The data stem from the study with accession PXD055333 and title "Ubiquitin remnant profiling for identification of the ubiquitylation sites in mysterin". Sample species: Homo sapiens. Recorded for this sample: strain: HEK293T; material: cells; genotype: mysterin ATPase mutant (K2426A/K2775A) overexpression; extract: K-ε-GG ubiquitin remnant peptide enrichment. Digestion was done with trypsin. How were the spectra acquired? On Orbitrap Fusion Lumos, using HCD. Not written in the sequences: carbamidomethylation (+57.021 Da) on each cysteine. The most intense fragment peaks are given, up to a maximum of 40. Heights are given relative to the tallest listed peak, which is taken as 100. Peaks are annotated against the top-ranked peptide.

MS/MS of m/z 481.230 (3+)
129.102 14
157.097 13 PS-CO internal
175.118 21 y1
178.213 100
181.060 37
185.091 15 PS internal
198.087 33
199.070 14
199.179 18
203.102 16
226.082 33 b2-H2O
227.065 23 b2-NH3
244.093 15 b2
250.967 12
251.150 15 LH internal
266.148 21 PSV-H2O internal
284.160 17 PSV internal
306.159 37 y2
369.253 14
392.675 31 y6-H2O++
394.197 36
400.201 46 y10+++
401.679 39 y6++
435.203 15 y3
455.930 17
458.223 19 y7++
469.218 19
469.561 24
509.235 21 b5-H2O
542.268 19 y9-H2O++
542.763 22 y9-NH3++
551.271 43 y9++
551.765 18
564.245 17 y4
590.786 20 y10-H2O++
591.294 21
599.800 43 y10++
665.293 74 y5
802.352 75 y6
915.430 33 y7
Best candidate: QDPSVLHTEEMR - confident
Chemical formula: C59H96N18O22S
Intensity explained: 65%
Backbone bonds with an ion: 9 of 11